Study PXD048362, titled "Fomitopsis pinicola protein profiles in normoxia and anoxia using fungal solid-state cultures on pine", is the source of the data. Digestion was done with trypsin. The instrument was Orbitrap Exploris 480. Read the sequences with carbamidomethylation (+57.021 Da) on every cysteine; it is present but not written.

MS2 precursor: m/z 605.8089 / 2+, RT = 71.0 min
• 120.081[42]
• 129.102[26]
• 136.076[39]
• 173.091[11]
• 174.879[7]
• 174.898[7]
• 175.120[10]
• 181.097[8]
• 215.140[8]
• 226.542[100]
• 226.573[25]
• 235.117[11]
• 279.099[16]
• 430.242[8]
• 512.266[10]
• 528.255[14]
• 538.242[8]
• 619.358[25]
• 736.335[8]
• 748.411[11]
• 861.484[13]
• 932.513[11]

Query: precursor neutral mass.
1209.603 Da, i.e. (m/z − 1.00728) × 2.

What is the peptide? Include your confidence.
YDALEPFISR, 0.99

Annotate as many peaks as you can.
{"imm(F)": 120.081, "imm(Y)": 136.076, "y5": 619.358, "b2": 279.099, "y7": 861.484, "y6": 748.411, "y8": 932.513, "y1": 175.120}

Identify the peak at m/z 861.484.
The identity of the m/z 861.484 peak is y7: the last 7 residues (LEPFISR), charge 1+.